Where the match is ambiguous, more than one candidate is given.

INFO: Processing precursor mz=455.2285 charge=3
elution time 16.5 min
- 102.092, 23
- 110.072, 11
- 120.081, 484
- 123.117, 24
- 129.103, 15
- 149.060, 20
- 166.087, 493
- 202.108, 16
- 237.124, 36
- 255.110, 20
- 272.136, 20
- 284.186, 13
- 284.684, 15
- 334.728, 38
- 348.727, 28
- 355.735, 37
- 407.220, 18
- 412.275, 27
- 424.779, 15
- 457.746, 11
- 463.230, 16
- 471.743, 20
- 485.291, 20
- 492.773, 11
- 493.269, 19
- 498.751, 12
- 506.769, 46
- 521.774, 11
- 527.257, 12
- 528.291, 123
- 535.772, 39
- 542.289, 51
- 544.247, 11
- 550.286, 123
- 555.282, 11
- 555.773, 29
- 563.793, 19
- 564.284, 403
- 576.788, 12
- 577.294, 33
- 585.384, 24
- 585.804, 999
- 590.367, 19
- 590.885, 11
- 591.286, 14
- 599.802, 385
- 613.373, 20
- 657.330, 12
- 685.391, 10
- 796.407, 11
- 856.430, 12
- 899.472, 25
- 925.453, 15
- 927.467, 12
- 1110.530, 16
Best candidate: DRGAGSIREAGGAF
Estimated confidence: 99%
Molecular formula: C56H90N20O20
Theoretical neutral mass: 1362.6640 Da
Precursor mass error: -0.3 ppm
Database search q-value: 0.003
Source protein: ATPase inhibitor, mitochondrial (ATP5IF1, Q9UII2)
Location: 34-47
Taxon: Homo sapiens
Cleavage: one end was not made by the enzyme
Fragment matches: 166.087 y_1, 120.081 imm F, 564.284 b_12^2+, 599.802 b_13^2+, 535.772 b_11^2+, 237.124 y_2, 555.773 b_12-17^2+, 272.136 b_2, 471.743 b_9^2+, 255.110 b_2-17, 407.220 b_8^2+, 463.230 b_9-17^2+, 1110.530 b_12-17, 925.453 b_9-17, 591.286 b_13-17^2+, 527.257 b_11-17^2+, 657.330 b_7, 498.751 b_10-17^2+, 796.407 b_8-17, 544.247 b_6, 555.282 b_12-18^2+

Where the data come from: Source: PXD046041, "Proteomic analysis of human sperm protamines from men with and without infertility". Sampled organism(s): Homo sapiens. The sample: material: sperm; extract: acid-extracted protamines, gel bands of protamine 1 and 2. Proteins were subjected to digestion with chymotrypsin. Instrument used: Orbitrap Fusion Lumos.